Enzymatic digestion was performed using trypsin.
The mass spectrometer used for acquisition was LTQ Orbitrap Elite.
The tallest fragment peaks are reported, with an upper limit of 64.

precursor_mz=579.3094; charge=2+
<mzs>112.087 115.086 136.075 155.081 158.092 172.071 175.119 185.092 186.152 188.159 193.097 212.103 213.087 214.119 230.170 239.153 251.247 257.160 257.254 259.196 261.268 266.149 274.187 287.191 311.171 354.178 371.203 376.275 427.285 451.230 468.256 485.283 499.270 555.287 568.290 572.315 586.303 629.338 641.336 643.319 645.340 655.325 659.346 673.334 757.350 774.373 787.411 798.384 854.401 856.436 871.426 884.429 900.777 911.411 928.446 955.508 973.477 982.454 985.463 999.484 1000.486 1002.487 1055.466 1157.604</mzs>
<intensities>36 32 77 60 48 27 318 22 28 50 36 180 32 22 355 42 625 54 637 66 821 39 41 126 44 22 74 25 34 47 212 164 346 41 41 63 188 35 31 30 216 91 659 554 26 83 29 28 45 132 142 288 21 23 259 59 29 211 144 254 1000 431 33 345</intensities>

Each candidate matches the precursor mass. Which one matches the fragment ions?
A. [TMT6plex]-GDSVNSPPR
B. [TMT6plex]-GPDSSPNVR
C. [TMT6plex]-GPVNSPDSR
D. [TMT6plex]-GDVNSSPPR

B; [TMT6plex]-GPDSSPNVR.

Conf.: 0.99
Peak annotations: 659.346 [y6] | 673.334 [b5] | 230.170 [whole tag] | 499.270 [b3] | 1157.604 [parent] | 175.119 [y1] | 884.429 [b7] | 645.340 [a5] | 468.256 [y4-NH3] | 586.303 [b4] | 485.283 [y4] | 871.426 [y8] | 856.436 [a7] | 287.191 [b1] | 655.325 [b5-H2O] | 774.373 [y7] | 371.203 [y3-NH3] | 259.196 [a1] | 572.315 [y5] | 257.160 [y2-NH3] | 158.092 [y1-NH3] | 854.401 [y8-NH3] | 311.171 [int(PNV)] | 555.287 [y5-NH3] | 568.290 [b4-H2O] | 274.187 [y2] | 112.087 [immonium R-NH3] | 641.336 [y6-H2O] | 757.350 [y7-NH3]